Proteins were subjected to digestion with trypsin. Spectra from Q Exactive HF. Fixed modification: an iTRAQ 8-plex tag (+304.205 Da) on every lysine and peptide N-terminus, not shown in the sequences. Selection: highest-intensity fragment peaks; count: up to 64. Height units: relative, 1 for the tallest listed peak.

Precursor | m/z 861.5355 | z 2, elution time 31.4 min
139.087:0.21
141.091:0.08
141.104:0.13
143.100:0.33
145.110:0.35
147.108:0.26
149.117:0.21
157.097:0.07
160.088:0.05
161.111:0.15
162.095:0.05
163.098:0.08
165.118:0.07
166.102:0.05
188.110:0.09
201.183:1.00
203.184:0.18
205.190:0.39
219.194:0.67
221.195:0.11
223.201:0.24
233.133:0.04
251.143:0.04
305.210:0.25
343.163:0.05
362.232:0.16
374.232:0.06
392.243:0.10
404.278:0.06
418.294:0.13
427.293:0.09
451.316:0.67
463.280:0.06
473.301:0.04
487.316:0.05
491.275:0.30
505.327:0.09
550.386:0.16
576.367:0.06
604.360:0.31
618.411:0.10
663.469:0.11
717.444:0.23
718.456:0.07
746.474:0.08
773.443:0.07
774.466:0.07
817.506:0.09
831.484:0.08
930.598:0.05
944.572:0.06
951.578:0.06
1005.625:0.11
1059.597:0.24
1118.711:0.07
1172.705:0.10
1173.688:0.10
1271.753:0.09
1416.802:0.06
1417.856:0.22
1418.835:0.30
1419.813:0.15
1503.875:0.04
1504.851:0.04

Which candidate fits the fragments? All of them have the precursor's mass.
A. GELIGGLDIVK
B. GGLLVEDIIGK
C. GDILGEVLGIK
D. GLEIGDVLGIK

Selected: A, GELIGGLDIVK. Count the b and y ions that match: 14 for A, 3 for B, 3 for C and 8 for D.

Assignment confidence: 0.99
Matched peaks: 451.316: y1, 604.360: b3, 491.275: b2, 305.210: whole tag, 1059.597: b8, 717.444: b4, 362.232: b1, 550.386: y2, 1005.625: y7, 663.469: y3, 1271.753: b10, 746.474: a5, 831.484: b6, 774.466: b5, 1118.711: y8, 576.367: a3, 463.280: a2, 944.572: b7, 930.598: y6-H2O, 343.163: int GGLD